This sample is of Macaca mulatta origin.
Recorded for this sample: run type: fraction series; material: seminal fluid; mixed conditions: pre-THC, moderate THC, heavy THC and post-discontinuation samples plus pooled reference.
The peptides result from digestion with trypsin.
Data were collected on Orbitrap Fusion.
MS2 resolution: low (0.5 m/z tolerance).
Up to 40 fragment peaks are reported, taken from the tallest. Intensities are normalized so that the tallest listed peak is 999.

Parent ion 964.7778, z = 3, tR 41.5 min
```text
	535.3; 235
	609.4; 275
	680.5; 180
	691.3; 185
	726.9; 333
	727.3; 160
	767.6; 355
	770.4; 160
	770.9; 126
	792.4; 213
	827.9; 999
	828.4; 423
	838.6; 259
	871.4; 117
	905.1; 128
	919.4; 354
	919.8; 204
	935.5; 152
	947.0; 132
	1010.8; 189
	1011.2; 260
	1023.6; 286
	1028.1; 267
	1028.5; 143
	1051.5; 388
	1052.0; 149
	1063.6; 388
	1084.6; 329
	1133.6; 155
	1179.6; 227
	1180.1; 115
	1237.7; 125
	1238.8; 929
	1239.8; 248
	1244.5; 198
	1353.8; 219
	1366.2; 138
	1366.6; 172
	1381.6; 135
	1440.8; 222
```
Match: [+304.2071]-DDAGEYEC[+57.0215]HASN[+0.9840]SQGQASASAK[+304.2071] [95%]
Formula: C105[13C]14H184N30[15N]4O47S
Calculated mass: 2891.3125 Da
Precursor mass error: -0.3 ppm
Explained intensity: 74%
Precursor neutral mass: 2891.312 Da
Peak annotations:
  609.4 y3
  680.5 y4
  767.6 y5
  838.6 y6
  1023.6 y8
  1238.8 y10
  1353.8 y11
  1440.8 y12
  905.1 y15++
  1051.5 y17++
  1179.6 y20++
  535.3 b2
  792.4 b5
  1084.6 b7
  1244.5 b8
  1381.6 b9
  691.3 b9++
  726.9 b10++
  770.4 b11++
  827.9 b12++
  871.4 b13++
  935.5 b14++
  1028.1 b16++
  1063.6 b17++
  1133.6 y9-H2O or b19-H2O++
  1239.8 y10 isotope